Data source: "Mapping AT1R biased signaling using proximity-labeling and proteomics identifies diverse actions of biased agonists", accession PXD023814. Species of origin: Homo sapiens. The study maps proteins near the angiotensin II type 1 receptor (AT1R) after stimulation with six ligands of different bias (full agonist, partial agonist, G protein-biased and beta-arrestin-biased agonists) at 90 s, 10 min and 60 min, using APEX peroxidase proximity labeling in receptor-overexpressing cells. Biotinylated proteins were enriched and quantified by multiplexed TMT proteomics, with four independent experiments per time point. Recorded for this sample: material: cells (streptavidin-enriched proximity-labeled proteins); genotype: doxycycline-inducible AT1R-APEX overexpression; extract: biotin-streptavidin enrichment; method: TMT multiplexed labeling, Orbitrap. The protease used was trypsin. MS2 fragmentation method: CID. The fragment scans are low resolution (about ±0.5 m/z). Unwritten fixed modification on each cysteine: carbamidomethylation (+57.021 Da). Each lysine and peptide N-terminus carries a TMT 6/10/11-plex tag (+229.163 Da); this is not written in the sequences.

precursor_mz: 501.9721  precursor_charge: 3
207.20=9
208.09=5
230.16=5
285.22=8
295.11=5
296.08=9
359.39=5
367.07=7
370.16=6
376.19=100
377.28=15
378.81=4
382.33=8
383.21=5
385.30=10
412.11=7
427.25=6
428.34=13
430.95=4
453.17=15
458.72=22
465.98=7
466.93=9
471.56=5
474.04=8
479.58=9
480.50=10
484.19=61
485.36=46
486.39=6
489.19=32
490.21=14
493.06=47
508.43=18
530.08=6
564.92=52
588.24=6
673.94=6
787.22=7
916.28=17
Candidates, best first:
  ELDTVEVLK (0.55)
  something else (0.45)
Ion assignments: [(376.19, "y(1)"), (377.28, "y(1) isotope"), (385.30, "b(5)-H2O 2+"), (458.72, "b(6) 2+"), (489.19, "y(2)"), (490.21, "y(2) isotope"), (508.43, "b(7) 2+ or y(7)-NH3 2+"), (564.92, "b(8) 2+"), (588.24, "y(3)"), (787.22, "b(5)"), (916.28, "b(6)")]